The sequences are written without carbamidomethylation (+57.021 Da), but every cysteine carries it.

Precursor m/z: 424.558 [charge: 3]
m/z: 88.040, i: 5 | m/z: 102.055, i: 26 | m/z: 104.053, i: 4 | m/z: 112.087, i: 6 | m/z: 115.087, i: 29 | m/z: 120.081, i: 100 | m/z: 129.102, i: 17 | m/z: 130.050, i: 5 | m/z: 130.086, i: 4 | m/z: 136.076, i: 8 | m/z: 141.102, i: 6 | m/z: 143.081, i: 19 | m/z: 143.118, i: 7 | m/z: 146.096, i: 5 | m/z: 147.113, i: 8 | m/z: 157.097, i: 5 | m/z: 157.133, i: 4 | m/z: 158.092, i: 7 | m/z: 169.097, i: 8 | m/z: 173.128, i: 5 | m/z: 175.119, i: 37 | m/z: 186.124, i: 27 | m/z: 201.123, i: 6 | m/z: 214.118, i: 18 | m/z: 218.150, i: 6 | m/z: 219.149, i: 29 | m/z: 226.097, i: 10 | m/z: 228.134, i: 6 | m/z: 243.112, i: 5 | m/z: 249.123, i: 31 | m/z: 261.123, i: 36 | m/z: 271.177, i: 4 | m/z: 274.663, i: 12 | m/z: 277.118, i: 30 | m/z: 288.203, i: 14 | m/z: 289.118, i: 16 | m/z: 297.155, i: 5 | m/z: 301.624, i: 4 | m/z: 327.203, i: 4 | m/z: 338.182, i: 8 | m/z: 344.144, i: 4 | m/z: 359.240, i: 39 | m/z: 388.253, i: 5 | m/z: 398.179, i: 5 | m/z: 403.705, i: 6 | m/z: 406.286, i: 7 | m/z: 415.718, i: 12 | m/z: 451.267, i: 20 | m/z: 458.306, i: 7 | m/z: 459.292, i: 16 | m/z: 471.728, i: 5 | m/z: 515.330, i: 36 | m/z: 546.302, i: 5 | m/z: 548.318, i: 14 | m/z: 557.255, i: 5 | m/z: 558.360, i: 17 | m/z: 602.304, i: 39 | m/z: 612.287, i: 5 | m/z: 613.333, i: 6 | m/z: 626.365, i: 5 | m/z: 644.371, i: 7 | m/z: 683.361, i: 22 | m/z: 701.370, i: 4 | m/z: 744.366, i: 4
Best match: NVLDDAEGVALR
Confidence: secure
Monoisotopic mass: 1270.6517 Da | Explained intensity: 30% | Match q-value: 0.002 | Observed mass: 1270.652 Da | Termini: one end was not made by the enzyme
Annotation:
m/z: 88.040, i: 5, label: imm D | m/z: 102.055, i: 26, label: imm E | m/z: 104.053, i: 4, label: ? | m/z: 112.087, i: 6, label: imm R-NH3 | m/z: 115.087, i: 29, label: ? | m/z: 120.081, i: 100, label: ? | m/z: 129.102, i: 17, label: ? | m/z: 130.050, i: 5, label: ? | m/z: 130.086, i: 4, label: ? | m/z: 136.076, i: 8, label: ? | m/z: 141.102, i: 6, label: ? | m/z: 143.081, i: 19, label: ? | m/z: 143.118, i: 7, label: ? | m/z: 146.096, i: 5, label: ? | m/z: 147.113, i: 8, label: ? | m/z: 157.097, i: 5, label: ? | m/z: 157.133, i: 4, label: ? | m/z: 158.092, i: 7, label: y(1)-NH3 | m/z: 169.097, i: 8, label: ? | m/z: 173.128, i: 5, label: ? | m/z: 175.119, i: 37, label: y(1) | m/z: 186.124, i: 27, label: a(2) | m/z: 201.123, i: 6, label: ? | m/z: 214.118, i: 18, label: b(2) | m/z: 218.150, i: 6, label: ? | m/z: 219.149, i: 29, label: ? | m/z: 226.097, i: 10, label: ? | m/z: 228.134, i: 6, label: int GVA | m/z: 243.112, i: 5, label: ? | m/z: 249.123, i: 31, label: ? | m/z: 261.123, i: 36, label: ? | m/z: 271.177, i: 4, label: y(2)-NH3 | m/z: 274.663, i: 12, label: ? | m/z: 277.118, i: 30, label: ? | m/z: 288.203, i: 14, label: y(2) | m/z: 289.118, i: 16, label: ? | m/z: 297.155, i: 5, label: ? | m/z: 301.624, i: 4, label: ? | m/z: 327.203, i: 4, label: b(3) | m/z: 338.182, i: 8, label: ? | m/z: 344.144, i: 4, label: int LDD | m/z: 359.240, i: 39, label: y(3) | m/z: 388.253, i: 5, label: ? | m/z: 398.179, i: 5, label: ? | m/z: 403.705, i: 6, label: ? | m/z: 406.286, i: 7, label: ? | m/z: 415.718, i: 12, label: y(8)^2 | m/z: 451.267, i: 20, label: ? | m/z: 458.306, i: 7, label: y(4) | m/z: 459.292, i: 16, label: ? | m/z: 471.728, i: 5, label: ? | m/z: 515.330, i: 36, label: y(5) | m/z: 546.302, i: 5, label: ? | m/z: 548.318, i: 14, label: ? | m/z: 557.255, i: 5, label: b(5) | m/z: 558.360, i: 17, label: ? | m/z: 602.304, i: 39, label: ? | m/z: 612.287, i: 5, label: ? | m/z: 613.333, i: 6, label: ? | m/z: 626.365, i: 5, label: y(6)-H2O | m/z: 644.371, i: 7, label: y(6) | m/z: 683.361, i: 22, label: ? | m/z: 701.370, i: 4, label: ? | m/z: 744.366, i: 4, label: ?

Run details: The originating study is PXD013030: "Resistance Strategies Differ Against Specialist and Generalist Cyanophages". Experimental condition: organism: Synechococcus; treatment: cyanophage infection. Protein cleavage by trypsin. Fragment spectra were generated by HCD and measured on Q Exactive.